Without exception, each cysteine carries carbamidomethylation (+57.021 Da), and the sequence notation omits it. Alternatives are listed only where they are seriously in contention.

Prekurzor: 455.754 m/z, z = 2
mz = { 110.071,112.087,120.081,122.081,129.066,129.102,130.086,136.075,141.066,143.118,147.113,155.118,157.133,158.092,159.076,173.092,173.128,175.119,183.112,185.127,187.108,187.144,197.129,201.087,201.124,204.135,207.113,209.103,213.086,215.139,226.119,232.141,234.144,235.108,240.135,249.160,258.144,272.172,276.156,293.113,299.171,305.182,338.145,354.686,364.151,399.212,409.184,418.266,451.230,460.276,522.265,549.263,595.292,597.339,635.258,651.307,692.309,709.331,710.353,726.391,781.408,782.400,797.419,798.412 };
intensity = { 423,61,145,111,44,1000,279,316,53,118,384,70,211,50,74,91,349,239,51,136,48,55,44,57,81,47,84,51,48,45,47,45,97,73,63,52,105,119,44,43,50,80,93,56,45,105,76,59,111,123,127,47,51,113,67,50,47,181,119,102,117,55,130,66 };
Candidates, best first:
#1 LAEHALEK (more likely than not, 75%)
#2 LAEHAIEK (less likely, 25%)
Leucine and isoleucine cannot be told apart here.
Precursor neutral mass: 909.493 Da
Assigned peaks (best match): 129.102 y1-H2O, 110.071 imm H, 147.113 y1, 130.086 y1-NH3, 157.133 a2, 185.127 b2, 797.419 y7, 522.265 b5, 460.276 y4, 597.339 y5, 451.230 b4, 399.212 y7^2+, 258.144 y2-H2O, 726.391 y6, 338.145 int. AEH, 409.184 int. AEHA, 354.686 y6-H2O^2+, 299.171 y5^2+, 226.119 b4^2+, 276.156 y2

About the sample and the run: Experimental condition: organism: human gut metagenome; material: feces (ex vivo cultured gut microbiota). The digesting enzyme was trypsin. Fragmentation by HCD; spectra measured on Orbitrap Exploris 480.